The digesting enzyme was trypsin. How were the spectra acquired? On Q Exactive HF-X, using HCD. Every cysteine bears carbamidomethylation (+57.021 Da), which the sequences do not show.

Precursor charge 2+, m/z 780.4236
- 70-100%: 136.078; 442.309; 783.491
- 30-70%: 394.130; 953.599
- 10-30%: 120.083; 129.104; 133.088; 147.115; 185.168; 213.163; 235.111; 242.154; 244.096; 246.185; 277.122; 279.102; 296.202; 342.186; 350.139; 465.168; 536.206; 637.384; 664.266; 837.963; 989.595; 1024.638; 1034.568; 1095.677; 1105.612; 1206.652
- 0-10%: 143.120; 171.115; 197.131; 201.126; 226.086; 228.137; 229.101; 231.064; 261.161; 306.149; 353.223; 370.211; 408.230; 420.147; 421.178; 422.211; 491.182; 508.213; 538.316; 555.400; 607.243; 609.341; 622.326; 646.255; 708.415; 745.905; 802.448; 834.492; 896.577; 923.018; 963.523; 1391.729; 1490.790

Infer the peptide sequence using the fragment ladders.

The precursor sits at m/z 780.4236 with charge 2+, so the neutral mass is 1558.833 Da.

y ladder as read from the C-terminus, with water plus a proton (19.018) as the base:
y1 147.115: +128.097 = K
y2 246.185: +99.070 = V
y4 442.309: +196.124 = a gap, perhaps P + V
y5 555.400: +113.091 = L/I
y7 783.491: +228.091 = a gap, perhaps M + P, or N + N
y8 896.577: +113.086 = L/I
y9 953.599: +57.022 = G
y10 1024.638: +71.039 = A
y11 1095.677: +71.039 = A
From the end of the y ladder to the whole peptide (MH+): 464.16 = an unassigned stretch

For the b series, read from the N-terminus and start from a proton (1.007):
b2 231.064: +230.057 = possibly D + D
b3 394.130: +163.066 = Y
b4 465.168: +71.038 = A
b5 536.206: +71.038 = A
b6 607.243: +71.037 = A
b7 664.266: +57.023 = G

Partial sequence: [230.057]YAAAGL[228.091]L[196.124]VK. Leu and Ile weigh the same, so both are written L.

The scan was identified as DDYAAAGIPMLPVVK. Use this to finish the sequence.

230.057 = DD (calculated 230.054)
228.091 = PM (calculated 228.093)
196.124 = PV (calculated 196.121)
Peptide mass: 1558.807 Da (calculated).

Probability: 99%
Explained peaks: 783.491 -> y7; 442.309 -> y4; 136.078 -> immonium Y; 394.130 -> b3; 953.599 -> y9; 129.104 -> y1-H2O; 465.168 -> b4; 1024.638 -> y10; 664.266 -> b7; 536.206 -> b5; 1095.677 -> y11; 342.186 -> internal-IPM; 350.139 -> internal-DYA; 235.111 -> internal-YA; 637.384 -> internal-PMLPVV; 246.185 -> y2; 279.102 -> internal-DY; 242.154 -> internal-AGI; 296.202 -> internal-PVV; 147.115 -> y1; 197.131 -> internal-PV; 555.400 -> y5; 171.115 -> internal-GI; 607.243 -> b6; 508.213 -> a5; 231.064 -> b2; 421.178 -> internal-DYAA; 538.316 -> internal-PMLPV; 896.577 -> y8; 306.149 -> internal-YAA; 229.101 -> internal-PM; 143.120 -> internal-GI-CO; 646.255 -> b7-H2O